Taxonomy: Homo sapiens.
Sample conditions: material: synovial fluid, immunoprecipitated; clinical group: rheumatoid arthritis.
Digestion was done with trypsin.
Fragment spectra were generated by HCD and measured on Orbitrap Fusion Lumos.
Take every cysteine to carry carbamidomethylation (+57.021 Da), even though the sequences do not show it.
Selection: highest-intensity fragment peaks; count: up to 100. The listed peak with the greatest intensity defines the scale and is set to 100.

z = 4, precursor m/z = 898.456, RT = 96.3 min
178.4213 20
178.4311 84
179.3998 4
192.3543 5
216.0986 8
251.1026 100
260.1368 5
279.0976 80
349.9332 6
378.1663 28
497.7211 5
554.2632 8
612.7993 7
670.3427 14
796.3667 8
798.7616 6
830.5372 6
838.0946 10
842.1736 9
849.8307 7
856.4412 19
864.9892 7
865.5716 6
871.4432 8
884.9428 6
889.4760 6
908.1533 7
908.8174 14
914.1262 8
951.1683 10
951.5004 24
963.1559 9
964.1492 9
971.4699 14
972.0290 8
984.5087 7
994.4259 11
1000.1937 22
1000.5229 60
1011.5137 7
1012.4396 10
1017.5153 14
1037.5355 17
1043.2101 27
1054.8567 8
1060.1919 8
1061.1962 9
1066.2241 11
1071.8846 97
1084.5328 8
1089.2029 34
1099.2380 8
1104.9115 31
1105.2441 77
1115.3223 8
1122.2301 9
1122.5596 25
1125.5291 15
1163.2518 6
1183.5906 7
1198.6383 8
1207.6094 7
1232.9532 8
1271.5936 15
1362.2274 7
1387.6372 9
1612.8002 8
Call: DYVSQFEGSALGKQLNLKLLDNWDSVTSTFSK - 0.90
PTMs: none | Calculated monoisotopic mass: 3589.7940 Da | Matched intensity: 53% | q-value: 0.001 | Source protein: Apolipoprotein A-I (APOA1, P02647) | Location: 52-83 | Organism: Homo sapiens | Observed mass: 3589.795 Da | Residues the ladder does not order: D1-Y2, S4-Q5, G8-L11, G12-L15, N16-K18, L19-D21, N22-W23, S25-V26, T27-K32
Assigned peaks:
m/z 251.1026: a2
m/z 1071.8846: y29^3+
m/z 279.0976: b2
m/z 1105.2441: y30^3+ M+1
m/z 1000.5229: y27^3+ M+1
m/z 1104.9115: y30^3+
m/z 378.1663: b3
m/z 951.5004: y26^3+ M+1
m/z 1000.1937: y27^3+
m/z 856.4412: y8
m/z 1271.5936: y11
m/z 971.4699: y9
m/z 670.3427: y6
m/z 951.1683: y26^3+
m/z 1612.8002: y14
m/z 216.0986: int. SQ
m/z 984.5087: y17^2+
m/z 908.1533: y25^3+
m/z 798.7616: y21^3+